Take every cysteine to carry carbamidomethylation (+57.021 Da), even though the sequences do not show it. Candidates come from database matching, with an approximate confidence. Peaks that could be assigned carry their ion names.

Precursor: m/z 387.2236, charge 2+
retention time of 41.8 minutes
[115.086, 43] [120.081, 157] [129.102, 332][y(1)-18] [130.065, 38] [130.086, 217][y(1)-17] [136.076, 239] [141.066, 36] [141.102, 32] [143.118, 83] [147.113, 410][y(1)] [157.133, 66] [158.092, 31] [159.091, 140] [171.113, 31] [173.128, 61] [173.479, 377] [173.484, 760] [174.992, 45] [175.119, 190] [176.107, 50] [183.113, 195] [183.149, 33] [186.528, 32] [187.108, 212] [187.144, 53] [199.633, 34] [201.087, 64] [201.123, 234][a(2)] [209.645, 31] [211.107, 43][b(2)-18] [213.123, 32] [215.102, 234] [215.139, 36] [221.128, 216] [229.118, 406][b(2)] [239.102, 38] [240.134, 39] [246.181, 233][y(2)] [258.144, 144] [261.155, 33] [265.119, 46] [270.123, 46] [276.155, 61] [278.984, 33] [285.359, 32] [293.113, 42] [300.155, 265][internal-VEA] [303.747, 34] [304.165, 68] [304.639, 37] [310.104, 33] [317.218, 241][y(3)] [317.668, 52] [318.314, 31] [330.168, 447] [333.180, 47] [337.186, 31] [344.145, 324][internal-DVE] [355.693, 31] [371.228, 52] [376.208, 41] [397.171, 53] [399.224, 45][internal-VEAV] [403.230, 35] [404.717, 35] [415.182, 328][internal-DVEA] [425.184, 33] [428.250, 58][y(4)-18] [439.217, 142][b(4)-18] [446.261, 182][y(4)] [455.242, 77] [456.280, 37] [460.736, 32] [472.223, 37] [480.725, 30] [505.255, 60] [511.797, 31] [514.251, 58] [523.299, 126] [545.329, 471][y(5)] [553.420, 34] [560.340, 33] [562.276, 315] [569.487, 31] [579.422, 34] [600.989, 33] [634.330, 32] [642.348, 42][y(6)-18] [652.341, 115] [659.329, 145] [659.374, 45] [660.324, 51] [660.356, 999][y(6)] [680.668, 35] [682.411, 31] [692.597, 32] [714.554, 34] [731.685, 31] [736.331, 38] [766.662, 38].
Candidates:
1. IDVEAVK (99%)
PTMs: none; Molecular formula: C34H60N8O12; Mass error: -0.5 ppm; Explained intensity: 43%; Cleavages seen: 6 of 6; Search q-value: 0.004; From protein: histidinol-phosphate transaminase (CHLRE_16g672385v5, A8J3D3); Neutral mass: 772.433 Da

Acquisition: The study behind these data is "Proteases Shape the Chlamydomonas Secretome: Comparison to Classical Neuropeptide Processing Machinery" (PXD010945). Organism(s): Chlamydomonas reinhardtii. Cleavage enzyme: trypsin. Instrument used: Orbitrap Fusion. Fragmentation used: HCD.